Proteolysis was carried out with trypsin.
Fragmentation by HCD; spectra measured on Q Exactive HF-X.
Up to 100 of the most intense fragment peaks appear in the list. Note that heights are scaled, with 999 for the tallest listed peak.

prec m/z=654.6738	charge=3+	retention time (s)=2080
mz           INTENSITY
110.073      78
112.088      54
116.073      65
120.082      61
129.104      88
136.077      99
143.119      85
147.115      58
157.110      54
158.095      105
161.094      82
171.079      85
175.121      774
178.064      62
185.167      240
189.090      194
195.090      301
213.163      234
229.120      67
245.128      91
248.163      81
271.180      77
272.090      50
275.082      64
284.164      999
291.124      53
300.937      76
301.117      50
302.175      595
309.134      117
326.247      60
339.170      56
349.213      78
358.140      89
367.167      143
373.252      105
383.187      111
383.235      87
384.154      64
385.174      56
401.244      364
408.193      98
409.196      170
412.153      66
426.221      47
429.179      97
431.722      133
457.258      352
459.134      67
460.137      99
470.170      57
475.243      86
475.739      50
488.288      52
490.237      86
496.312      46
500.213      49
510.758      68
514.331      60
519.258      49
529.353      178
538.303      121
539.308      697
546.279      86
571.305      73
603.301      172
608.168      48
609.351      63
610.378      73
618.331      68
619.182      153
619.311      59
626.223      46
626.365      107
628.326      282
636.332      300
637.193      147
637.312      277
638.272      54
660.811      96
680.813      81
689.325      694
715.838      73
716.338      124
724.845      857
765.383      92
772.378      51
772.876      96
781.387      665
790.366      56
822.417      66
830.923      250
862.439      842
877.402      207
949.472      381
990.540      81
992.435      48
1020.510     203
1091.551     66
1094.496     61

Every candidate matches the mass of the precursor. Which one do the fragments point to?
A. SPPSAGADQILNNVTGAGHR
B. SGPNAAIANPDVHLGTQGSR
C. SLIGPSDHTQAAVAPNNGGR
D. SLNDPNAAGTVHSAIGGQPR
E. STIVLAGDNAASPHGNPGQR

The answer is STIVLAGDNAASPHGNPGQR, option E. Matched b and y ions stand at 1 for A, 2 for B, 1 for C, 2 for D and 23 for E.

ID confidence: near certain
Fragment matches: 110.07 immonium H, 112.09 immonium R-17, 157.11 y1-18, 158.10 y1-17, 161.09 a2, 171.08 b2-18, 175.12 y1, 185.17 int(IV-28), 189.09 b2, 195.09 int(HG), 213.16 int(IV), 284.16 b3-18, 301.12 int(DNA), 302.18 b3, 309.13 int(HGN), 326.25 int(IVL), 358.14 int(AGDN), 373.25 a4, 383.24 b4-18, 401.24 b4, 431.72 y8^2, 457.26 y4, 475.24 y9^2, 510.76 y10^2, 514.33 b5, 546.28 y11^2, 571.31 y5, 603.30 y12^2, 628.33 y6, 660.81 y13^2, 680.81 y14-17^2, 689.33 y14^2, 715.84 y15-18^2, 716.34 y15-17^2, 724.85 y15^2, 765.38 y7, 772.38 y16-18^2, 772.88 y16-17^2, 781.39 y16^2, 822.42 y17-17^2, 830.92 y17^2, 862.44 y8, 949.47 y9, 1020.51 y10, 1091.55 y11